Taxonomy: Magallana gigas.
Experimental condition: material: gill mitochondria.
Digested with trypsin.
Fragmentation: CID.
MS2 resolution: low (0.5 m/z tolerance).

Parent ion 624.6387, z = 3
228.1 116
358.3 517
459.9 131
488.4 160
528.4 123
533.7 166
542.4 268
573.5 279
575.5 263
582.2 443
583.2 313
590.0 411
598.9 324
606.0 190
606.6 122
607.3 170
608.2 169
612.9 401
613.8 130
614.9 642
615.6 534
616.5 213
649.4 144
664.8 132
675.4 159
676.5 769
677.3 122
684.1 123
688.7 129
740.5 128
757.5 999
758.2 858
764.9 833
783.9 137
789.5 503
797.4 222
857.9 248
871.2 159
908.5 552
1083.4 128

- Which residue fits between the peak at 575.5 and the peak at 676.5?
  The residue matching the gap of 101.0 is threonine (T), residue mass 101.0.

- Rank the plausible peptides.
  MFDKDQNGFITSAELR 99%

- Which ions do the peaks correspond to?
  459.9 (b(8)-H2O^2+ or y(8)-H2O^2+), 488.4 (y(4)), 533.7 (b(9)-H2O^2+ or b(9)-NH3^2+), 542.4 (b(9)^2+), 575.5 (y(5)), 590.0 (b(10)-H2O^2+), 598.9 (b(10)^2+), 649.4 (b(11)^2+), 676.5 (y(6)), 677.3 (y(6) 13C), 684.1 (b(12)-H2O^2+), 783.9 (b(14)-H2O^2+), 789.5 (y(7)), 797.4 (y(14)^2+), 871.2 (y(15)^2+), 1083.4 (b(9))

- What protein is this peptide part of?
  Sulfhydryl light chain (CGI_10012156, K1QK68), residues 113 to 128; the same sequence is also encoded elsewhere (other genes: 9).

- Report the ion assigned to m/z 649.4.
  m/z 649.4, ion b(11)^2+, the first 11 residues (MFDKDQNGFIT), charge 2+.

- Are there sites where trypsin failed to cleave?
  Number missed: 1, directly after K4.